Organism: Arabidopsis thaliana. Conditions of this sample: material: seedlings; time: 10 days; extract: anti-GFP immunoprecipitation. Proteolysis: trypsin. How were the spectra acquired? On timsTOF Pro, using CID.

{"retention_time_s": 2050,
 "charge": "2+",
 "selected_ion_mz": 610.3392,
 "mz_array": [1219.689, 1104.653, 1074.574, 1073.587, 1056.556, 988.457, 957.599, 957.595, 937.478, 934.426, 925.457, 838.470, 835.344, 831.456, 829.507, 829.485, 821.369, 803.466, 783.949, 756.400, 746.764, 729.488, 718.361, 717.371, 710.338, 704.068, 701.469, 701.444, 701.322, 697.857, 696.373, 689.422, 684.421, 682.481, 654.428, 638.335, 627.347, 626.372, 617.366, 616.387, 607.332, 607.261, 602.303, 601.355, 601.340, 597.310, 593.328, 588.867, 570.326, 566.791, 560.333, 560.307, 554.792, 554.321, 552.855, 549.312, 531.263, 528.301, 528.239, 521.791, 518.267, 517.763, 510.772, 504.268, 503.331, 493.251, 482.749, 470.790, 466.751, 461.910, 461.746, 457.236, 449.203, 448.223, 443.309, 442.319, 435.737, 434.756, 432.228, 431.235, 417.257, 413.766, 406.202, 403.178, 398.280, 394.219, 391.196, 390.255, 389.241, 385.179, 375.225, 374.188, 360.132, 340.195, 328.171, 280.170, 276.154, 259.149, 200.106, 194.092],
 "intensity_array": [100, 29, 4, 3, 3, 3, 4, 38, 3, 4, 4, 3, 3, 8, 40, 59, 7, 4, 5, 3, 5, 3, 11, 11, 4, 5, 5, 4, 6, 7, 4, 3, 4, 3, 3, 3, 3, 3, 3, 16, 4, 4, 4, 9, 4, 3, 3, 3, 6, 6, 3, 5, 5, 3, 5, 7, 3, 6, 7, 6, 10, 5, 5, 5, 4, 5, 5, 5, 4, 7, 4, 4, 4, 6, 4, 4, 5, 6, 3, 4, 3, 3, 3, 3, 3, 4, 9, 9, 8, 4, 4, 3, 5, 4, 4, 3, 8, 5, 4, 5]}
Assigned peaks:
| m/z | ion |
|---|---|
| 276.154 | y(2) |
| 389.241 | y(3) |
| 829.485 | y(8) |
| 957.595 | y(9) |
| 1104.653 | y(10) |
| 391.196 | b(3) |
| 448.223 | b(4) |
| 718.361 | b(7) |
| 831.456 | b(8) |
| 1073.587 | b(10) |
| 470.790 | y(9)-NH3^2 |
| 701.322 | b(7)-NH3 |
| 1056.556 | b(10)-NH3 |
| 601.340 | p-H2O^2 |
Peptide: DFKGAAQILEK, near certain
Chemical formula: C55H90N14O17
Mass error: +2.5 ppm
Intensity explained: 27%
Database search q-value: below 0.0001
Precursor neutral mass: 1218.664 Da